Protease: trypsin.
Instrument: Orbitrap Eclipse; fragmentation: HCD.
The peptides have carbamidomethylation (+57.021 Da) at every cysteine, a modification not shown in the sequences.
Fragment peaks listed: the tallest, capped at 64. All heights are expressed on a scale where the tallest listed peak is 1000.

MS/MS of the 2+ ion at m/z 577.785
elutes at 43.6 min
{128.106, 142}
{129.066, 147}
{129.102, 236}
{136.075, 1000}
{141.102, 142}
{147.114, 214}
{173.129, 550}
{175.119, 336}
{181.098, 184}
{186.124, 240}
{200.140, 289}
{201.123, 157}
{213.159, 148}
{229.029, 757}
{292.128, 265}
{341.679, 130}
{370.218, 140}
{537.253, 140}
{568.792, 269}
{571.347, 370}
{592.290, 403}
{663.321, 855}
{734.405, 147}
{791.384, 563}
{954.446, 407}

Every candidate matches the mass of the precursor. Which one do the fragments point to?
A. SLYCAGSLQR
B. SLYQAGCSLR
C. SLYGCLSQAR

Option B. Matched fragment ions of the b and y series: 4 for A, 6 for B and 4 for C.

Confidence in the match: very high, 99%
Peak labels: 129.066 [internal AG], 136.075 [Imm-Y], 173.129 [a2], 175.119 [y1], 201.123 [b2], 292.128 [internal YQ], 592.290 [y5], 663.321 [y6], 791.384 [y7], 954.446 [y8]